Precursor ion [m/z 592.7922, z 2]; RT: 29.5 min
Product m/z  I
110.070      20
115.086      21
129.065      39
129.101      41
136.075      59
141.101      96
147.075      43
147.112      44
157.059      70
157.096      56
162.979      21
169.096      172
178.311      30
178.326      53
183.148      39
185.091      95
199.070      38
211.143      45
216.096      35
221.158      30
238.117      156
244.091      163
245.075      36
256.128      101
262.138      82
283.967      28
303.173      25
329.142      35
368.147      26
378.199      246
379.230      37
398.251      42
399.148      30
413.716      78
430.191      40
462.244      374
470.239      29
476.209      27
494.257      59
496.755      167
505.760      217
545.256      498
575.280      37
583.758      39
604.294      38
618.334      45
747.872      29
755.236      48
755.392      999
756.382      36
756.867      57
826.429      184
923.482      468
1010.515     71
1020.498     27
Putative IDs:
1) SSSPAPLPADDK (99%)
Mods: none
Chemical formula: C50H81N13O20
Precursor mass error: -1.9 ppm
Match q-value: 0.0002
Neutral mass: 1183.570 Da
Fragment matches:
ion	m/z
y(1) +K	147.11
y(2) +D	262.14
y(5) +PAD	545.26
y(7) +PL	755.39
y(7)(2+)	378.20
y(8) +A	826.43
y(8)(2+)	413.72
y(9) +P	923.48
y(9)(2+)	462.24
y(10) +S	1010.52
y(10)(2+)	505.76
b(5)	430.19
y(1)-H2O	129.10
y(10)-H2O(2+)	496.76
b(2)-H2O	157.06
b(3)-H2O	244.09
a(2)	147.08
internal PA-CO	141.10
internal SP-CO	157.10
internal PA	169.10
internal PL-CO	183.15
internal SP	185.09
internal PL	211.14
internal SPA-H2O	238.12
internal SPA	256.13
internal PAPL	379.23
internal PADD	399.15
internal PLPAD	494.26

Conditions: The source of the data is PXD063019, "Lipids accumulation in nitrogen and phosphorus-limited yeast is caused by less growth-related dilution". Species listed for the study: Yarrowia lipolytica and Rhodotorula toruloides. Recorded for this sample: strain: IFO0880; material: cells; method: label-free data-dependent acquisition, Orbitrap Fusion Lumos. Digestion: trypsin. Method used for fragmentation: HCD.